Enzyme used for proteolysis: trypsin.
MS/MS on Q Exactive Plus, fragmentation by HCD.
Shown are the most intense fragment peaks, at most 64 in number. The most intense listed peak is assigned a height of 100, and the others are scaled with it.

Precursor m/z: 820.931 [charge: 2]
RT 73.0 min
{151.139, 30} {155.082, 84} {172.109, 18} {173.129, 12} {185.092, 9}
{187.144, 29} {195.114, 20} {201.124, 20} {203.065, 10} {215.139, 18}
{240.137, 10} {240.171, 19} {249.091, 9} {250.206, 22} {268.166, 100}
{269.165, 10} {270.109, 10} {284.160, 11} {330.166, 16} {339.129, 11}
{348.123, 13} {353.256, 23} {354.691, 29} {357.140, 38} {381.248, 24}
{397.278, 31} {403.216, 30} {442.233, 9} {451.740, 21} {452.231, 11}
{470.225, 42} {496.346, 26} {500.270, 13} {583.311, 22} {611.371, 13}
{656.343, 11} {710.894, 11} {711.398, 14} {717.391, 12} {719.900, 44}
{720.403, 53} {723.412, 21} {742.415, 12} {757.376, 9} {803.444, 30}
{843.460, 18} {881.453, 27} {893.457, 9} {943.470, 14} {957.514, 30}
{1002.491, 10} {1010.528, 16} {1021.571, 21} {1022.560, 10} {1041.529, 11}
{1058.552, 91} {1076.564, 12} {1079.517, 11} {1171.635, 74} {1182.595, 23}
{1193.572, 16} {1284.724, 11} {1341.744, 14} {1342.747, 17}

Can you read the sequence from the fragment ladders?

The precursor sits at m/z 820.931 with charge 2+, so the neutral mass is 1639.847 Da.

Take water plus a proton (19.018) as the start and read the y series from the C-terminus:
y1 151.139: +132.121 = K(+4.03)
y2 250.206: +99.067 = V
y3 397.278: +147.072 = F
y4 496.346: +99.068 = V
y5 611.371: +115.025 = D
y6 742.415: +131.044 = M
y7 843.460: +101.045 = T
y8 957.514: +114.054 = N
y9 1058.552: +101.038 = T
y10 1171.635: +113.083 = L/I
y11 1284.724: +113.089 = L/I
y12 1341.744: +57.020 = G
Mass difference, last y ion to MH+: 299.11 = a stretch that the mass alone does not identify

b-ion ladder, read starting at the N-terminus, from a single proton (1.007):
b2 203.065: +202.058 = maybe A + M, or C + V, or D + S; order not shown
b4 357.140: +154.075 = maybe G + P; order not shown
b5 470.225: +113.085 = L/I
b6 583.311: +113.086 = L/I

Joining the ladders at b 203.065 and y 1341.744: 97.05 = P

That gives [202.058 Da]PGLLTNTMDVFVK(+4); these steps do not settle the rest. L = Leu or Ile.

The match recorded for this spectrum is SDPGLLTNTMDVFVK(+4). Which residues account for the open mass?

- SD: calculated 202.059, observed 202.058
Calculated mass 1639.843 Da; observed 1639.847 Da.

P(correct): 99%
Interpreted peaks: 151.139 y(1) | 250.206 y(2) | 397.278 y(3) | 496.346 y(4) | 611.371 y(5) | 742.415 y(6) | 843.460 y(7) | 957.514 y(8) | 1058.552 y(9) | 1171.635 y(10) | 1284.724 y(11) | 1341.744 y(12) | 719.900 y(13)++ | 203.065 b(2) | 357.140 b(4) | 470.225 b(5) | 583.311 b(6) | 1041.529 y(9)-NH3 | 710.894 y(13)-H2O++ | 711.398 y(13)-NH3++ | 339.129 b(4)-H2O | 442.233 a(5) | 155.082 PG internal | 187.144 LT-CO internal | 215.139 LT internal | 268.166 PGL internal | 270.109 DPG internal | 348.123 TMD internal | 381.248 PGLL internal | 720.403 y(13)++ isotope | 1342.747 y(12) isotope